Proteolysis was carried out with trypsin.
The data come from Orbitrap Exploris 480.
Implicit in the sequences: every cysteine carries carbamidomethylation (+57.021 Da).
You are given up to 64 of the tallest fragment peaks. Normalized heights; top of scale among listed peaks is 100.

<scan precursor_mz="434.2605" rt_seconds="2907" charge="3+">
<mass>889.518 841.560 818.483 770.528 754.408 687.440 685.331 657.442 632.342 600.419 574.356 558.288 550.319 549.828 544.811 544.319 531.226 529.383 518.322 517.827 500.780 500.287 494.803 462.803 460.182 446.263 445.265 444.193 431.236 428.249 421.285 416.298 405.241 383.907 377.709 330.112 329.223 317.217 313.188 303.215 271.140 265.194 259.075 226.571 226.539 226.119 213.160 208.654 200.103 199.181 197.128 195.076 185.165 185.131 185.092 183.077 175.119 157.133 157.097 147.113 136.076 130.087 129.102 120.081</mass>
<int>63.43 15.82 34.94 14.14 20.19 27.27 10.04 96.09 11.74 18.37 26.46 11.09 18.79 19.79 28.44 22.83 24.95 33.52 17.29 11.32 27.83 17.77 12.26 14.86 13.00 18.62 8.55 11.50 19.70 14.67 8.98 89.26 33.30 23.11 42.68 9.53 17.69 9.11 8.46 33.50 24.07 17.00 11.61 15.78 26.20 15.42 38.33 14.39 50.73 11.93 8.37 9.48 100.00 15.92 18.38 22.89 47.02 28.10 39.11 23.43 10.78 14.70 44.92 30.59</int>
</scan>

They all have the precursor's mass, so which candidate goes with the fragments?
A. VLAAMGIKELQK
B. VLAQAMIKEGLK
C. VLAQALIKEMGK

Answer: B

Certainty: 99%
Labelled peaks:
  185.165 a2
  889.518 y8
  129.102 y1-H2O
  213.160 b2
  818.483 y7
  544.811 y10++
  500.780 y9-NH3++
  687.440 y6
  574.356 y5
  271.140 internal-AQA
  147.113 y1
  446.263 y4
  500.287 y9-H2O++
  130.087 y1-NH3
  428.249 y4-H2O
  317.217 y3
  445.265 y8++
  313.188 internal-LAQ